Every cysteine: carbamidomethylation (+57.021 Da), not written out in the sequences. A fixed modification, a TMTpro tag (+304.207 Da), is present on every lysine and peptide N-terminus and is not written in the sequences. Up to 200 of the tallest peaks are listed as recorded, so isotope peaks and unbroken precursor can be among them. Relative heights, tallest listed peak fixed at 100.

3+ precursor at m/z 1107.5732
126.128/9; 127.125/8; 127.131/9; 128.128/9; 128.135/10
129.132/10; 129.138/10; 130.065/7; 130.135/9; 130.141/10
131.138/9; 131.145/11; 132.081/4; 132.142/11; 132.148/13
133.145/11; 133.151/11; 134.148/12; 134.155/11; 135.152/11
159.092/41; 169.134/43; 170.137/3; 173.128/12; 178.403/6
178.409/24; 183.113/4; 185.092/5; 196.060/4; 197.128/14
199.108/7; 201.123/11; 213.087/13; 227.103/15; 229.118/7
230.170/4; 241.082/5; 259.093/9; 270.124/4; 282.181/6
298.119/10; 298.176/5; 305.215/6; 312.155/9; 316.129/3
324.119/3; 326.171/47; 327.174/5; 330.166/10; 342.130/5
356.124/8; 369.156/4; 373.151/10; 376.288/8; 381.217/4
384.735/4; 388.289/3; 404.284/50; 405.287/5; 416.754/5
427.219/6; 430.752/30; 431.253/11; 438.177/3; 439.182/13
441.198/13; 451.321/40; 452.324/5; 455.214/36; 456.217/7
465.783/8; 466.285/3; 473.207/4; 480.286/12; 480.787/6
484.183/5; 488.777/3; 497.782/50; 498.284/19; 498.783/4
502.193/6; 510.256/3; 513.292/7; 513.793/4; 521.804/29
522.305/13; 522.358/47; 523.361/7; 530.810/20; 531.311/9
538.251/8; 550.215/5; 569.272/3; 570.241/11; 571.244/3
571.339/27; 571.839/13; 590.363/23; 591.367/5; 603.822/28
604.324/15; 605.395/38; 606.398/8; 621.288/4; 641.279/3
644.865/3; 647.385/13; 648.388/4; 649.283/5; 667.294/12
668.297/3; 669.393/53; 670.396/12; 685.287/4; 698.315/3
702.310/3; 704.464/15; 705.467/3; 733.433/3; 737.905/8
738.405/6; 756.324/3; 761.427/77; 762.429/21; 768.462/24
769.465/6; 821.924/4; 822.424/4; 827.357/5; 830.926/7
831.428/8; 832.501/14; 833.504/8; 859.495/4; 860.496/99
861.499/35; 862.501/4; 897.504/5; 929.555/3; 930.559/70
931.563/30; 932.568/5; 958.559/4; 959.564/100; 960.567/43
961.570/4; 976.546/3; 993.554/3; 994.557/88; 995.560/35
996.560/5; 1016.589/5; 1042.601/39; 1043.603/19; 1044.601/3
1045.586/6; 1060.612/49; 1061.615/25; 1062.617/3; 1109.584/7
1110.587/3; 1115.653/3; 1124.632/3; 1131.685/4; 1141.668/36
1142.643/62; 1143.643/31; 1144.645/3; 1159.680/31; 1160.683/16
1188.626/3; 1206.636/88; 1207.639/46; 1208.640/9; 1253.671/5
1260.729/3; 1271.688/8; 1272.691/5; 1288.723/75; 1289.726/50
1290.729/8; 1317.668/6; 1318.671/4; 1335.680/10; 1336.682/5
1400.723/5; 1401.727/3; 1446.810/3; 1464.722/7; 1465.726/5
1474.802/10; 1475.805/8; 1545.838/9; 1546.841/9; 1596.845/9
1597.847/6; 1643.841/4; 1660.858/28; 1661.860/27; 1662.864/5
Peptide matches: {"VWGNVVTVEWADPVEEPDPEVM(ox)AK": "99%"}
Calculated monoisotopic mass: 3319.6932 Da
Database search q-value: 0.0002
Source protein: Heterogeneous nuclear ribonucleoprotein R (HNRNPR, O43390)
Protein positions: 316-339
Species: Homo sapiens
Measured neutral mass: 3319.698 Da
Annotation:
ion	m/z
b6	959.56
b5	860.50
y8	1206.64
y6	994.56
b4	761.43
b9	1288.72
y6-CH4SO	930.56
y8-CH4SO	1142.64
y3	669.39
b1	404.28
y6^2+	497.78
b9 isotope	1289.73
b7	1060.61
internal PVE	326.17
y2	522.36
y8 isotope	1207.64
b6 isotope	960.57
internal PV-CO	169.13
immonium W	159.09
y1	451.32
b7-H2O	1042.60
y3-CH4SO	605.40
b8-H2O	1141.67
internal PVEE	455.21
y6 isotope	995.56
b5 isotope	861.50
y8-CH4SO isotope	1143.64
b8	1159.68
a6	931.56
b12	1660.86
y8^2+	603.82
b12 isotope	1661.86
b7 isotope	1061.62
y4	768.46
b2	590.36
b4 isotope	762.43
b7-H2O isotope	1043.60
y6^2+ isotope	498.28
b8 isotope	1160.68
internal EP	227.10
y4-CH4SO	704.46
y8^2+ isotope	604.32
a5	832.50
internal PV	197.13
internal DPVE	441.20
tag reporter	132.15
internal EPDP	439.18
b3	647.39
internal DP	213.09
y3 isotope	670.40
tag reporter	134.15
internal PVEEPD	667.29
internal VT-CO	173.13
tag reporter	133.15
tag reporter	134.16
tag reporter	135.15
internal VT	201.12
tag reporter	132.14
tag reporter	133.15
tag reporter	131.15
tag reporter	130.14
tag reporter	129.13
internal WAD	373.15
y9	1335.68
b10	1474.80
internal TVE	330.17
internal EW-H2O	298.12
tag reporter	128.14
tag reporter	129.14
tag reporter	131.14
tag reporter	130.14
tag reporter	127.13
tag reporter	128.13
b11	1545.84
b11 isotope	1546.84
tag reporter	126.13
y12-CH4SO	1596.85
internal DPV	312.16
internal EE	259.09
y8 2nd isotope	1208.64
internal PDPEV	538.25
b9-NH3	1271.69
y12^2+ isotope	831.43
a1	376.29
b9 2nd isotope	1290.73
tag reporter	127.13
y5-CH4SO	833.50
y3-CH4SO isotope	606.40
b10 isotope	1475.81
y6-CH4SO^2+	465.78
y7	1109.58
y10	1464.72
internal EP-CO	199.11
y12^2+	830.93
internal PVEE isotope	456.22
internal VE	229.12
y2 isotope	523.36
tag ion	305.22
y9-H2O	1317.67
y12-CH4SO isotope	1597.85
y4 isotope	769.47
internal EWAD	502.19
y7-CH4SO	1045.59
internal EPD	342.13
b1 isotope	405.29
b12 2nd isotope	1662.86
y1 isotope	452.32
internal EE-H2O	241.08
b9-NH3 isotope	1272.69
internal PVE isotope	327.17
y10 isotope	1465.73
y9 isotope	1336.68
b2 isotope	591.37
y6 2nd isotope	996.56
a6 isotope	932.57
internal DP-CO	185.09
y10-CH4SO	1400.72
y5	897.50
b6 2nd isotope	961.57
a8	1131.69
y9-H2O isotope	1318.67
internal PDPEVM(ox)	685.29
internal VT-H2O	183.11
y4^2+	384.74
internal PEVM(ox)	473.21
b5 2nd isotope	862.50
y12-H2O^2+	821.92
y12-H2O^2+ isotope	822.42
b3 isotope	648.39
b12-NH3	1643.84
y6^2+ 2nd isotope	498.78
y6-H2O^2+	488.78
y6-CH4SO^2+ isotope	466.29
a4	733.43
a10	1446.81
y6-H2O	976.55
internal PVEEPD isotope	668.30
y4-CH4SO isotope	705.47
y8-H2O	1188.63
y8-CH4SO 2nd isotope	1144.65
internal EPD-H2O	324.12
a9	1260.73
b7 2nd isotope	1062.62
internal EW	316.13
y7 isotope	1110.59
b7-H2O 2nd isotope	1044.60
y10-CH4SO isotope	1401.73
internal PV-CO isotope	170.14

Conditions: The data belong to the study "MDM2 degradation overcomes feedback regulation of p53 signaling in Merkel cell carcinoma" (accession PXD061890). The sample analysed here came from Homo sapiens. Protein cleavage by trypsin. Run on Orbitrap Fusion Lumos, fragmented with HCD.